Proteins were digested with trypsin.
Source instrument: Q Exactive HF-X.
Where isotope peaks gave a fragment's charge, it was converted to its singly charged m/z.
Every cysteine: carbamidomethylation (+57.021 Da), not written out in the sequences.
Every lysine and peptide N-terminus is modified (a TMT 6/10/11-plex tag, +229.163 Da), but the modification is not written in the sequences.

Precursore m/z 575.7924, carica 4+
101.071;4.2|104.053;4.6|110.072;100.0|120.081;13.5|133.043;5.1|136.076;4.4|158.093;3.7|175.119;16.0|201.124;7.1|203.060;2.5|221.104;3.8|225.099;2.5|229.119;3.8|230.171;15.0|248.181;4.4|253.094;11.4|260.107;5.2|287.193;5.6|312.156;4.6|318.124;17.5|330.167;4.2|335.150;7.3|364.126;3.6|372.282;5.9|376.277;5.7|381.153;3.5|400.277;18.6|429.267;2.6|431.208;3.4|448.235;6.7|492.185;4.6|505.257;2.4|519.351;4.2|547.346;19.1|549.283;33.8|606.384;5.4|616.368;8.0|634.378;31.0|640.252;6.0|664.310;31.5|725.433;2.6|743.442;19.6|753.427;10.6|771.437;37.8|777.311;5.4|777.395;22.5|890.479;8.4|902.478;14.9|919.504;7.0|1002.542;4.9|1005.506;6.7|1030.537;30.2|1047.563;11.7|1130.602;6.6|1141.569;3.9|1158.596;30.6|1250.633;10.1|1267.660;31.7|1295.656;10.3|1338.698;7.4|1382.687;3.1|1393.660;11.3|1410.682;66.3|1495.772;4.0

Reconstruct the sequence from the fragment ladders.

Neutral mass 2299.140 Da (precursor m/z 575.7924, 4+).

Stepping through the y ions from the C-terminus, beginning from water plus a proton (19.018):
y1 175.119: +156.101 = R
y2 335.150: +160.031 = C(+57.02)
y3 448.235: +113.085 = L/I
y4 549.283: +101.048 = T
y5 664.310: +115.027 = D
y6 777.395: +113.085 = L/I
y7 890.479: +113.084 = L/I
y8 1005.506: +115.027 = D
Between the last y ion and the whole peptide (MH+): 1294.64 = an open gap

b ladder from the N-terminus, baseline proton = 1.007:
b1 287.193: +286.186 = G with the terminal +229.16
b2 400.277: +113.084 = L/I
b3 547.346: +147.069 = F
b4 634.378: +87.032 = S
b5 771.437: +137.059 = H
b6 902.478: +131.041 = M
b7 1030.537: +128.059 = Q
b8 1158.596: +128.059 = Q
b9 1295.656: +137.060 = H
b10 1410.682: +115.026 = D

Sequence matched: GLFSHMQQHDILDTLCR (theoretical mass 2299.140 Da). The steps do not tell L from I, so the letters chosen there are not shown by the ladders.

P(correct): 99%
Annotated peaks:
- immonium H, 110.072
- b10, 1410.682
- b5, 771.437
- y4, 549.283
- a9, 1267.660
- y5, 664.310
- b4, 634.378
- b8, 1158.596
- b7, 1030.537
- y6, 777.395
- a5, 743.442
- b3, 547.346
- b2, 400.277
- y2-NH3, 318.124
- y1, 175.119
- whole tag, 230.171
- b6, 902.478
- immonium F, 120.081
- internal HD, 253.094
- b10-NH3, 1393.660
- b5-H2O, 753.427
- b9, 1295.656
- y7, 890.479
- b4-H2O, 616.368
- y2, 335.150
- internal DI-CO, 201.124
- y3, 448.235
- y8, 1005.506
- a8, 1130.602
- a2, 372.282
- b1, 287.193
- a4, 606.384
- internal MQ, 260.107
- immonium C(cam), 133.043
- a7, 1002.542
- internal LDT-H2O, 312.156
- immonium M, 104.053
- a3, 519.351
- internal LDT, 330.167
- immonium Q, 101.071
- b8-NH3, 1141.569
- internal DI, 229.119
- y1-NH3, 158.093
- internal QHD, 381.153
- y3-NH3, 431.208
- a10, 1382.687
- internal SH, 225.099